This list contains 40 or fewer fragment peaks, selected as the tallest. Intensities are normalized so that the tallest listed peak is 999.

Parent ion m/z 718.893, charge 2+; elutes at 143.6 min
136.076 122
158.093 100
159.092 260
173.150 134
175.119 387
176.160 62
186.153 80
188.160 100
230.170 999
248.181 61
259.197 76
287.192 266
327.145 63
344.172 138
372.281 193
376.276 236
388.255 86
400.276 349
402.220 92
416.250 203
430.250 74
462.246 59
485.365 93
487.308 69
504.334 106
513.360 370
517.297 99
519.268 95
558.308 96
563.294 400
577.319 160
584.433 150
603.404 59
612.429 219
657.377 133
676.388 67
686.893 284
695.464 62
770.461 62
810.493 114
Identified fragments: y1+ +R 175.119, y3+ +TW 462.246, y4+ +T 563.294, b1+ +[TMT6plex]-G 287.192, b2+ +L 400.276, b3+ +L 513.360, b4+ +V 612.429, y1-NH3+ 158.093, y2-NH3+ 344.172, b5-CH4SO+ 695.464, b6-CH4SO+ 810.493, a1+ 259.197, a2+ 372.281, a3+ 485.365, a4+ 584.433, p-CH4SO++ 686.893, immonium W 159.092, tag ion 230.170
Possible identities: {"[TMT6plex]-GLLVM[Oxidation]DTTWR": "99%"}
Mods: a TMT 6/10/11-plex tag on the N-terminus and oxidation on M5; Theoretical neutral mass: 1435.7696 Da; Explained intensity: 67%; Bond coverage: 7 of 9; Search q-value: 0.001; Precursor neutral mass: 1435.771 Da

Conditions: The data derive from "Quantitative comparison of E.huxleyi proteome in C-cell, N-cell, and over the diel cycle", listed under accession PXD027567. The analysed material came from Emiliania huxleyi. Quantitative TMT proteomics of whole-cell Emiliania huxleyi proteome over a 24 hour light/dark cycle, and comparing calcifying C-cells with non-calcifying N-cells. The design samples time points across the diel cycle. Proteins were digested with trypsin. Note that the data were acquired on Q Exactive HF with HCD fragmentation.